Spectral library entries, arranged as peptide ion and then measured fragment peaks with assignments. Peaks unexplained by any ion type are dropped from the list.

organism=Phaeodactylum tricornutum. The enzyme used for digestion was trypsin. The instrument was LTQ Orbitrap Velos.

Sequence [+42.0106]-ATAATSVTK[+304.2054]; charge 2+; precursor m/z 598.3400
215.103 8 b2
244.130 3 internal-TAA
268.129 18 b3-H2O
286.140 50 b3
305.210 10 whole tag
357.177 57 b4
440.214 11 b5-H2O
446.770 5 y6-H2O^2+
451.315 32 y1
458.225 29 b5
482.296 6 y7-H2O^2+
527.246 30 b6-H2O
532.816 5 y8-H2O^2+
541.819 4 y8^2+
545.255 3 b6
552.363 100 y2
589.340 63 prec-H2O^2+
626.314 36 b7-H2O
651.430 35 y3
738.462 48 y4
745.373 5 b8
839.509 61 y5
910.545 22 y6
Confidence: 99%

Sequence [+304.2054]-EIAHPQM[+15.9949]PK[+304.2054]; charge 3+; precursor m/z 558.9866
110.071 56 imm H
373.152 25 internal-PQM[+15.9949]
378.219 34 b4^2+
428.762 34 y5-CH4SO^2+
434.252 34 b1
451.315 30 y1
460.761 44 y5^2+
490.775 29 b6^2+
537.652 94 prec-CH4SO^3+
547.333 33 b2
548.369 90 y2
564.292 14 b7^2+
590.382 9 a3
618.373 100 b3
631.405 28 y3-CH4SO
695.404 12 y3
727.436 43 a4
755.432 68 b4
856.520 20 y5-CH4SO
920.508 12 y5
Confidence: 99%

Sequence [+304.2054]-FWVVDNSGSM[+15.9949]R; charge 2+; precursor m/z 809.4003
112.087 10 imm R-NH3
158.092 16 y1-NH3
159.092 12 imm W
175.119 53 y1
258.158 13 y2-CH4SO
402.210 11 y4-CH4SO
424.284 30 a1
452.279 90 b1
489.241 15 y5-CH4SO
603.285 100 y6-CH4SO
610.363 20 a2
638.355 30 b2
667.282 8 y6
709.437 10 a3
718.310 26 y7-CH4SO
737.428 25 b3
777.403 15 prec-CH4SO^2+
817.378 43 y8-CH4SO
836.492 8 b4
916.448 46 y9-CH4SO
951.522 11 b5
1102.528 85 y10-CH4SO
Confidence: 99%

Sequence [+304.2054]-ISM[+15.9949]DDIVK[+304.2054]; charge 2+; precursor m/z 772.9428
305.210 47 whole tag
390.299 24 a1
418.294 100 b1
451.315 77 y1
477.332 6 a2
487.315 10 b2-H2O
505.325 18 b2
550.384 31 y2
663.469 17 y3
703.391 19 b4-CH4SO
740.943 19 prec-CH4SO^2+
778.490 10 y4
818.417 63 b5-CH4SO
882.414 32 b5
931.499 21 b6-CH4SO
976.554 6 y6-CH4SO
995.503 10 b6
1030.570 12 b7-CH4SO
1063.588 15 y7-CH4SO
Confidence: 99%

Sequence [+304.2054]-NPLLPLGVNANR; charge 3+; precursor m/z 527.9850
112.087 3 imm R-NH3
157.097 3 internal-GV
175.119 16 y1
183.149 20 internal-PL-CO
211.144 7 internal-PL
268.165 5 internal-PLG
305.210 7 whole tag
419.253 100 b1
420.738 13 y8^2+
474.241 6 y4
516.307 7 b2
573.314 4 y5
601.396 8 a3
629.390 31 b3
630.330 33 y6
714.482 3 a4
742.475 12 b4
743.410 17 y7
823.436 4 y8-NH3
840.467 73 y8
953.555 11 y9
Confidence: 99%